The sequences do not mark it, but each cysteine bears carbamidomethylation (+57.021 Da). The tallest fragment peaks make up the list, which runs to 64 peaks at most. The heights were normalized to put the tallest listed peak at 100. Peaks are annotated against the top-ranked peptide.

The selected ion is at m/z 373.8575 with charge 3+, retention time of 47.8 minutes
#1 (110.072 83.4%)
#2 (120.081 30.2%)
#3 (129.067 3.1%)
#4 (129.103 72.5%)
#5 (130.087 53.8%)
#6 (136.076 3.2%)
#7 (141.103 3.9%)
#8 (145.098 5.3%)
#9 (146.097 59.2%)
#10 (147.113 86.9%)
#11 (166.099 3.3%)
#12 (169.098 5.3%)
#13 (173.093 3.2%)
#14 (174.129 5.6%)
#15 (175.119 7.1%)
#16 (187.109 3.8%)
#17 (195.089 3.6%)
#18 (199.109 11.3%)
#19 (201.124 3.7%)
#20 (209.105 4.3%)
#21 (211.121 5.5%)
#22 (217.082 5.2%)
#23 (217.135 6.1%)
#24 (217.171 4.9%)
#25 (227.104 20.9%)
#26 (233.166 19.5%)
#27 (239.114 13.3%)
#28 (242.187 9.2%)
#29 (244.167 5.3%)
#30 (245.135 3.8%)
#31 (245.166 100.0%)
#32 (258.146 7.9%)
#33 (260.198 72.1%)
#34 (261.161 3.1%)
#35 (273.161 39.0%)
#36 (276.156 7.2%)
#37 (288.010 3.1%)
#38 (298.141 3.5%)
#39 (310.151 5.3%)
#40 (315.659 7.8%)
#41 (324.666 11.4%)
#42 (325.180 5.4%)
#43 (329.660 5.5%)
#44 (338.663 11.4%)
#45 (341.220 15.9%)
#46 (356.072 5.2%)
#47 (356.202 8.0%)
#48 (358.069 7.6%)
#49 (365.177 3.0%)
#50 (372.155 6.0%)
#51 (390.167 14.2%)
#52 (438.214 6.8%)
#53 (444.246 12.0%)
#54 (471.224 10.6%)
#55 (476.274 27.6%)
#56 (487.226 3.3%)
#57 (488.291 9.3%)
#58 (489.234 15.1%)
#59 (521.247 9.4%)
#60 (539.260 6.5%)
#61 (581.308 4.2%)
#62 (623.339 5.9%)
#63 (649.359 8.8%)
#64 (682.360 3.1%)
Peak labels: 147.113 [y1 +K] | 276.156 [y2 +E] | 187.109 [y3++ +P] | 444.246 [y4 +A] | 581.308 [y5 +H] | 682.360 [y6 +T] | 239.114 [b2 +HT] | 310.151 [b3 +A] | 438.214 [b4 +Q] | 539.260 [b5 +T] | 338.663 [b6++ +H] | 487.226 [b9++ +APE] | 129.103 [y1-H2O] | 130.087 [y1-NH3] | 258.146 [y2-H2O] | 521.247 [b5-H2O] | 329.660 [b6-H2O++] | 365.177 [b7-H2O++] | 211.121 [a2] | 298.141 [int(APE)] | 110.072 [immonium H]
Suggested sequence: HTAQTHAPEK (0.99)
Mods: none
Chemical formula: C47H74N16O16
Calculated monoisotopic mass: 1118.5469 Da
Bond coverage: 8 of 9
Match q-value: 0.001

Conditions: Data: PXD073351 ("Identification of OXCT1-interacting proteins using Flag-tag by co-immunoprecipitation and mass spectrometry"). Origin (species): Homo sapiens. The study asks how the ketone body enzyme OXCT1, which enters the nucleus after glucose deprivation, acts in liver cancer cells and affects immunotherapy response. Flag-tagged OXCT1 or empty vector was expressed in Huh7 cells with or without glucose deprivation, and interacting proteins were identified by Flag immunoprecipitation and mass spectrometry. Experimental condition: strain: Huh7; material: cells; extract: Flag immunoprecipitate, in-gel trypsin digest. Proteins were digested with trypsin. The instrument in this experiment was Q Exactive HF-X; ions were fragmented by HCD.